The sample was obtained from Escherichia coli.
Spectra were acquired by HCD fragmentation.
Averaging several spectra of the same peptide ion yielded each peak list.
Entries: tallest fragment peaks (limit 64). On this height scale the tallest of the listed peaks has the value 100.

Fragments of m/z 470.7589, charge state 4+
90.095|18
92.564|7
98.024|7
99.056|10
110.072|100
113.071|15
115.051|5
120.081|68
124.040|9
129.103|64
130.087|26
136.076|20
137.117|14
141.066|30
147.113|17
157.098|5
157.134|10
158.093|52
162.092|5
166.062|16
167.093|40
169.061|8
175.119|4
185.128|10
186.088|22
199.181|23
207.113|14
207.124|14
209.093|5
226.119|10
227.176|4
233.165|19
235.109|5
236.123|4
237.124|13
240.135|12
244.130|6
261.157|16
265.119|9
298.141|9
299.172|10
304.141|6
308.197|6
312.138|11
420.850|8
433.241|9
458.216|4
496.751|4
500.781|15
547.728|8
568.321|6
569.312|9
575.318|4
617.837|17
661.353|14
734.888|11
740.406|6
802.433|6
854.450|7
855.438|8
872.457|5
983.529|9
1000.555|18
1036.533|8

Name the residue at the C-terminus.
K (lysine).

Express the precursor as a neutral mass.
M = (m/z − 1.00728) × 4 = 1879.006 Da.

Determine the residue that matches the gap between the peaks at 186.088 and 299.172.
The gap equals 113.084 and corresponds to leucine or isoleucine (L/I), which has a residue mass of 113.084.

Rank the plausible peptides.
NAIIFSPHPRAKDATNK (firm)

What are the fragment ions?
147.113 y1
261.157 y2
433.241 y4
1000.555 y9
500.781 y9 2+
569.312 y10 2+
617.837 y11 2+
661.353 y12 2+
734.888 y13 2+
186.088 b2
299.172 b3
129.103 y1-H2O
130.087 y1-NH3
244.130 y2-NH3
983.529 y9-NH3
169.061 b2-NH3
158.093 a2
157.134 internal AI-CO
185.128 internal AI
199.181 internal II-CO
207.113 internal FS-CO
227.176 internal II
235.109 internal FS
568.321 internal PRAKD
110.072 imm(H)
120.081 imm(F)